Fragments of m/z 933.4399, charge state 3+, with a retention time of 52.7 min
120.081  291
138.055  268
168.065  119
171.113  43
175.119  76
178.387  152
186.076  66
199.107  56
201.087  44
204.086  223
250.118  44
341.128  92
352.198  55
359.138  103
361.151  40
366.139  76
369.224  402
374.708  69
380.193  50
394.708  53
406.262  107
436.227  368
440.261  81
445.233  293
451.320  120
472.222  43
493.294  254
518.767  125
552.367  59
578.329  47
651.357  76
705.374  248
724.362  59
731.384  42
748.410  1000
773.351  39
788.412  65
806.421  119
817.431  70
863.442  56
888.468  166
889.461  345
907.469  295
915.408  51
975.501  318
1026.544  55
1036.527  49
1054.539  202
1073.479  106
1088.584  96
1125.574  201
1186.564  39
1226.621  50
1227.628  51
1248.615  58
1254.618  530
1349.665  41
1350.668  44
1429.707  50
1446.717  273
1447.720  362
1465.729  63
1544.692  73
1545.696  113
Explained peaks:
175.12,y1 +R
369.22,y3 +PP
440.26,y4 +A
651.36,y6 +PN
748.41,y7 +P
374.71,y7(2+)
915.41,y8 +S(+79.97)
1073.48,y10 +SA
1186.56,y11 +L
1544.69,y14 +PTC(+57.02)
406.26,b1 +(+304.21)-T
493.29,b2 +S
705.37,b4 +PD
806.42,b5 +T
907.47,b6 +T
1054.54,b7 +F
1125.57,b8 +A
1254.62,b9 +E
352.20,y3-17
731.38,y7-17
817.43,y8-98
888.47,y9-98
975.50,y10-98
1088.58,y11-98
1248.62,y12-98
1349.67,y13-98
1446.72,y14-98
788.41,b5-18
889.46,b6-18
1036.53,b7-18
1026.54,a7
1226.62,a9
171.11,int. PT-28
199.11,int. PT
201.09,int. AE
341.13,int. PTC(+57.02)-18
359.14,int. PTC(+57.02)
361.15,int. C(+57.02)LS
380.19,int. PPNA
472.22,int. PTC(+57.02)L
120.08,imm. F
1227.63,a9 M+1
1350.67,y13-98 M+1
1447.72,y14-98 M+1
1545.70,y14 M+1
Interpretation: (+304.21)-TSPDTTFAEPTC(+57.02)LSAS(+79.97)PPNAPPR, 0.99
Elemental formula: C111[13C]7H186N29[15N]2O43PS
Monoisotopic mass: 2797.2955 Da
Mass error: +0.9 ppm
Intensity explained: 75%
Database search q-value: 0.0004
From protein: Rho GTPase-activating protein 10 (Arhgap10, Q6Y5D8)
Protein positions: 576-598
Taxon: Mus musculus
Precursor neutral mass: 2797.298 Da

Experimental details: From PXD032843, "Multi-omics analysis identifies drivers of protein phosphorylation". The origin of the sample is Mus musculus. The sample: strain: Collaborative Cross strains (mixed in multiplex); material: kidney; treatment: fasted 6 hours; extract: Fe-NTA phosphopeptide enrichment; multiplexed samples: male and female mice of 58 Collaborative Cross strains plus pooled reference. Protein cleavage by trypsin. The data were collected using HCD fragmentation.